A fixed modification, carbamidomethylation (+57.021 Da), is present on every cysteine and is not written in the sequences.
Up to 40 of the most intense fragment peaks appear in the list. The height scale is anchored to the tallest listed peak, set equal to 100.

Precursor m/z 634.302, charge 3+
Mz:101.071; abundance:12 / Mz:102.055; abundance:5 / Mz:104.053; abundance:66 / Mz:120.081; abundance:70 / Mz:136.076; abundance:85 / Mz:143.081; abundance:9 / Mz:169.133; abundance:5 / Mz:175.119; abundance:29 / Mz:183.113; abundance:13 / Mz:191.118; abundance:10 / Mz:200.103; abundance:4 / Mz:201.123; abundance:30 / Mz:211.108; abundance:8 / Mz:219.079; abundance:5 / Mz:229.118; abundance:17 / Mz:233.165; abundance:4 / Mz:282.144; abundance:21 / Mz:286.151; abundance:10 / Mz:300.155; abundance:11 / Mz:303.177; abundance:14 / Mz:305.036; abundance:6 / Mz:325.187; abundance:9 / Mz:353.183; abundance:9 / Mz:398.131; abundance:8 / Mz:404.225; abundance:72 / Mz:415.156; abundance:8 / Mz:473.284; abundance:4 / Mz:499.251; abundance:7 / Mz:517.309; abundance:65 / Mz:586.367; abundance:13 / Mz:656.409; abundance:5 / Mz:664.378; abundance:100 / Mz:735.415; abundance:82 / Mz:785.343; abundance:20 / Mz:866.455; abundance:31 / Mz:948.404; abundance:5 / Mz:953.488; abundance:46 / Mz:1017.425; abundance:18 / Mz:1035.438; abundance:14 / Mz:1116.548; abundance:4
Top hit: EVAAQGNDYSMAFLTQR
Probability correct: 99%
Lower-ranked matches: none close
Molecular formula: C81H125N23O28S
Theoretical neutral mass: 1899.8785 Da
Intensity explained: 92%
Cleavages seen: 12 of 16
Protein match: E1A-binding protein p400 (EP400, Q96L91)
Taxon: Homo sapiens
Fragment assignments:
Mz:101.071; abundance:12; label:Imm-Q / Mz:102.055; abundance:5; label:a1 / Mz:104.053; abundance:66; label:Imm-M / Mz:120.081; abundance:70; label:Imm-F / Mz:136.076; abundance:85; label:Imm-Y / Mz:143.081; abundance:9; label:int AA / Mz:169.133; abundance:5; label:none / Mz:175.119; abundance:29; label:y1 / Mz:183.113; abundance:13; label:none / Mz:191.118; abundance:10; label:none / Mz:200.103; abundance:4; label:int AQ / Mz:201.123; abundance:30; label:a2 / Mz:211.108; abundance:8; label:b2-H2O / Mz:219.079; abundance:5; label:int SM / Mz:229.118; abundance:17; label:b2 / Mz:233.165; abundance:4; label:none / Mz:282.144; abundance:21; label:b3-H2O / Mz:286.151; abundance:10; label:y2-NH3 / Mz:300.155; abundance:11; label:b3 / Mz:303.177; abundance:14; label:y2 / Mz:305.036; abundance:6; label:none / Mz:325.187; abundance:9; label:none / Mz:353.183; abundance:9; label:b4-H2O / Mz:398.131; abundance:8; label:none / Mz:404.225; abundance:72; label:y3 / Mz:415.156; abundance:8; label:int QGND / Mz:473.284; abundance:4; label:none / Mz:499.251; abundance:7; label:b5 / Mz:517.309; abundance:65; label:y4 / Mz:586.367; abundance:13; label:none / Mz:656.409; abundance:5; label:none / Mz:664.378; abundance:100; label:y5 / Mz:735.415; abundance:82; label:y6 / Mz:785.343; abundance:20; label:b8 / Mz:866.455; abundance:31; label:y7 / Mz:948.404; abundance:5; label:b9 / Mz:953.488; abundance:46; label:y8 / Mz:1017.425; abundance:18; label:b10-H2O / Mz:1035.438; abundance:14; label:b10 / Mz:1116.548; abundance:4; label:y9

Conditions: Sample source (organism): Homo sapiens. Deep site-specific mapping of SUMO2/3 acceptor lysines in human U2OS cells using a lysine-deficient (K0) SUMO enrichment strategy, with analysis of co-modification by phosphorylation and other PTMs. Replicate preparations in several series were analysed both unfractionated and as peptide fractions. The sample: strain: U2OS; material: cells; method: Q Exactive HF; fraction: F2. Proteins were cut into peptides with trypsin. Fragmentation technique: HCD.